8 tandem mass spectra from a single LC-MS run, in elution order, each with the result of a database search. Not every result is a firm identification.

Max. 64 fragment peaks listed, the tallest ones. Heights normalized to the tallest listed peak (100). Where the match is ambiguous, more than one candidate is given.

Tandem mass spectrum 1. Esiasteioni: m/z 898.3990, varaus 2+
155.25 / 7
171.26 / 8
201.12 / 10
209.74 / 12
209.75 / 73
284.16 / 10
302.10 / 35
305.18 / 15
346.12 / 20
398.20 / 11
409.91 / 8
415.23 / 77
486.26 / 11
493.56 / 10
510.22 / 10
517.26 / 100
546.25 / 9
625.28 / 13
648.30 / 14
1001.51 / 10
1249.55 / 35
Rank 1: VTTEDPENNFMPDTGK at M+1 - probable
Calculated mass: 1793.7778 Da
What each peak is: 201.12 = b2, 284.16 = b3-H2O, 305.18 = y3, 346.12 = TED internal, 517.26 = y5, 625.28 = y11++, 648.30 = y6, 1249.55 = y11

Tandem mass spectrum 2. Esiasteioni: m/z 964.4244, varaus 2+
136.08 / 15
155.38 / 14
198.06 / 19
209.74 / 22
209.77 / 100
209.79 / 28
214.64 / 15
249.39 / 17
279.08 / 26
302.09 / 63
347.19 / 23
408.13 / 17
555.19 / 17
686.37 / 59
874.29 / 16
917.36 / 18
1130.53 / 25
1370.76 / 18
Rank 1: M(+15.99)MEFLENSQDPEIAEK at M+1 - possible; alternatively MM(+15.99)EFLENSQDPEIAEK at M+1 - possible
What each peak is, taking the likeliest candidate: 279.08 = b2, 347.19 = y3, 408.13 = b3, 555.19 = b4, 686.37 = y6, 1130.53 = y10

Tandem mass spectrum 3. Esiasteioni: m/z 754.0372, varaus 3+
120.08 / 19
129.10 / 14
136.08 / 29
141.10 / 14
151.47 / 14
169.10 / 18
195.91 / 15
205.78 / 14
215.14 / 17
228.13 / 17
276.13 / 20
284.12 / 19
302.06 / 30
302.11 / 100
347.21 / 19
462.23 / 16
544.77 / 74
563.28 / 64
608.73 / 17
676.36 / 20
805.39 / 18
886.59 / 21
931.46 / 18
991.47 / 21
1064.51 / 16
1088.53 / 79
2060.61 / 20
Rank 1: EQWNEKELLPADEITDTAR at M+2 - probable
Calculated mass: 2257.0863 Da
What each peak is: 141.10 = PA-CO internal, 169.10 = PA internal, 215.14 = IT internal, 284.12 = PAD internal, 347.21 = y3, 462.23 = y4, 544.77 = y10++, 563.28 = y5, 676.36 = y6, 805.39 = y7, 991.47 = y9, 1088.53 = y10

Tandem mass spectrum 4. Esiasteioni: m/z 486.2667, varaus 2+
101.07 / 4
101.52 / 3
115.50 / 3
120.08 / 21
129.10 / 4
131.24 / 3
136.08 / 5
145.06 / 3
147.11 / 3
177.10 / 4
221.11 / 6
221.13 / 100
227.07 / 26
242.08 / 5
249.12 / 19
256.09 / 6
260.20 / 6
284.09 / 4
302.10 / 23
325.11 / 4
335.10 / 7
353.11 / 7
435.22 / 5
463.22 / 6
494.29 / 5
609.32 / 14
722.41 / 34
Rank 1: TFLDAYLK at M+1 - confident
Calculated mass: 969.5171 Da
What each peak is: 120.08 = imm. F, 129.10 = y1-H2O, 136.08 = imm. Y, 147.11 = y1, 221.13 = a2, 249.12 = b2, 260.20 = y2, 494.29 = y4, 609.32 = y5, 722.41 = y6

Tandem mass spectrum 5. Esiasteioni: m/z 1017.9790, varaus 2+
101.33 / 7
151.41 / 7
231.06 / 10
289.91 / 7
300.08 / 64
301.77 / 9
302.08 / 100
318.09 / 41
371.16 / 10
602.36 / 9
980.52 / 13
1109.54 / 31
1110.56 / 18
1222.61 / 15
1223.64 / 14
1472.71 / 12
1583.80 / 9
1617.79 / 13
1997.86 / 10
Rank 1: DDSVGSSYIESQYENVLK at M+2 - probable
Calculated mass: 2031.9273 Da
What each peak is: 231.06 = b2, 300.08 = b3-H2O, 318.09 = b3, 602.36 = y5, 980.52 = y8, 1109.54 = y9, 1222.61 = y10, 1472.71 = y12

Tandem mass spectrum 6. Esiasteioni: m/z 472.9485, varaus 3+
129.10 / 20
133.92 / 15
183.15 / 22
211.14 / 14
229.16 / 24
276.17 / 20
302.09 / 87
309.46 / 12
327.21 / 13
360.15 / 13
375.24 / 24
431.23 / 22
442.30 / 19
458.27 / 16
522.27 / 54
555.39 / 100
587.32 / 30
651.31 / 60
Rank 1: KVTILPLEM(+15.99)VTR at M+1 - confident
Calculated mass: 1414.8218 Da
What each peak is: 211.14 = b2-NH3, 276.17 = y2, 375.24 = y3, 431.23 = y7++, 442.30 = b4, 458.27 = y4-CH4SO, 522.27 = y4, 555.39 = b5, 651.31 = y5

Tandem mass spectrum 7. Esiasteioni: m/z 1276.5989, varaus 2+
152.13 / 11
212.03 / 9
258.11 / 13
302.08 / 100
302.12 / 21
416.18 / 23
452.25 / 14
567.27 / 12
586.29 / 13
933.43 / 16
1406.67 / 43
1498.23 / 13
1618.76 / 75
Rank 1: SAQELGFAEPDPTNDIEGIDAAYK at M+1 - probable
Calculated mass: 2550.1762 Da
What each peak is: 258.11 = QE internal, 416.18 = b4, 452.25 = y4, 567.27 = y5, 586.29 = b6, 933.43 = b9, 1406.67 = y13, 1618.76 = y15

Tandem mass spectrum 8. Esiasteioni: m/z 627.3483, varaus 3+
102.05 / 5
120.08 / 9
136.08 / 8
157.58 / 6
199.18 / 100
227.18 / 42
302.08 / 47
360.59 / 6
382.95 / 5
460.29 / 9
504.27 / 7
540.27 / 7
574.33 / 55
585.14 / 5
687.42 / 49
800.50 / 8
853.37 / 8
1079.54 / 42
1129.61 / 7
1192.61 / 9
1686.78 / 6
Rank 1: IILTGHDAEEIINTALR at M+1 - probable
Calculated mass: 1878.0211 Da
What each peak is: 102.05 = imm. E, 199.18 = a2, 227.18 = b2, 460.29 = y4, 540.27 = b10++, 574.33 = y5, 687.42 = y6, 800.50 = y7, 1079.54 = b10, 1129.61 = y10, 1192.61 = b11

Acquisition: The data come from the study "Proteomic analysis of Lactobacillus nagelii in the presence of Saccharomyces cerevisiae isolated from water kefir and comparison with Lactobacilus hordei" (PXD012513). Label-free proteomics of water kefir lactic acid bacteria (Lactobacillus nagelii and Lactobacillus hordei) grown alone or in co-culture with Saccharomyces cerevisiae, to predict metabolic exchange between bacteria and yeast. Cultures were grown in water kefir medium for 10 h in triplicate; this dataset holds a single-culture L. hordei run. Sample conditions: organism: Liquorilactobacillus hordei; strain: TMW 1.1822; material: whole culture cells; treatment: none (single culture); time: 10 hour; medium: water kefir medium. The digestion used trypsin. The mass spectrometer used was Q Exactive HF, with HCD as the fragmentation method.